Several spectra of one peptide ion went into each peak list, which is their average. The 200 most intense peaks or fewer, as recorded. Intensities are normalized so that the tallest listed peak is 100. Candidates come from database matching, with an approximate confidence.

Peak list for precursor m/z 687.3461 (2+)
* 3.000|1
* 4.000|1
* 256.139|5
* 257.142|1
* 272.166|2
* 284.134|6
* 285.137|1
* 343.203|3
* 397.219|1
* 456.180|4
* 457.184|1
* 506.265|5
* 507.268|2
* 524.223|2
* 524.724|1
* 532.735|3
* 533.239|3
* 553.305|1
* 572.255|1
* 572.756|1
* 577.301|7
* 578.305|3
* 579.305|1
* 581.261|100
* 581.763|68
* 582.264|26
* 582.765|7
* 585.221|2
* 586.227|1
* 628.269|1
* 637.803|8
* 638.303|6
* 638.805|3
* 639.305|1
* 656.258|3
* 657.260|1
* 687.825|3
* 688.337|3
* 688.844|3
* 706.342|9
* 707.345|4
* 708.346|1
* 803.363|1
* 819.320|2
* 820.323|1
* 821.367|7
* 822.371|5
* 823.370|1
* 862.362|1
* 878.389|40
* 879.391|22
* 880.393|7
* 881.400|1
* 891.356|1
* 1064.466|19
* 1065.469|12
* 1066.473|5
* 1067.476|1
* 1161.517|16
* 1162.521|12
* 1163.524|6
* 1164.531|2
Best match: VLPWGDEAYAPR, almost certain
PTMs: none; Theoretical neutral mass: 1372.6776 Da; Matched intensity: 97%; Cleavages seen: 10 of 11; Order not shown by the fragments: P11-R12
Peak assignments: 256.139 is internal PW-CO, 257.142 is internal PW-CO iso1, 272.166 is y2, 284.134 is internal PW, 285.137 is internal PW iso1, 343.203 is y3, 397.219 is internal LPW, 456.180 is internal PWGD, 457.184 is internal PWGD iso1, 506.265 is y4, 507.268 is y4 iso1, 524.223 is y9-NH3 2+, 524.724 is y9-NH3 2+ iso1, 532.735 is y9 2+, 533.239 is y9 2+ iso1, 553.305 is b5, 572.255 is y10-H2O 2+, 572.756 is y10-H2O 2+ iso1, 577.301 is y5, 578.305 is y5 iso1, 579.305 is y5 iso2, 581.261 is y10 2+, 581.763 is y10 2+ iso1, 582.264 is y10 2+ iso2, 582.765 is y10 2+ iso3, 585.221 is internal PWGDE, 586.227 is internal PWGDE iso1, 637.803 is y11 2+, 638.303 is y11 2+ iso1, 638.805 is y11 2+ iso2, 639.305 is y11 2+ iso3, 656.258 is internal PWGDEA, 657.260 is internal PWGDEA iso1, 706.342 is y6, 707.345 is y6 iso1, 708.346 is y6 iso2, 803.363 is y7-H2O, 821.367 is y7, 822.371 is y7 iso1, 823.370 is y7 iso2, 878.389 is y8, 879.391 is y8 iso1, 880.393 is y8 iso2, 881.400 is y8 iso3, 1064.466 is y9, 1065.469 is y9 iso1, 1066.473 is y9 iso2, 1067.476 is y9 iso3, 1161.517 is y10, 1162.521 is y10 iso1, 1163.524 is y10 iso2, 1164.531 is y10 iso3

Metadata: In terms of species, the sample is from Zea mays. Fragmentation: CID.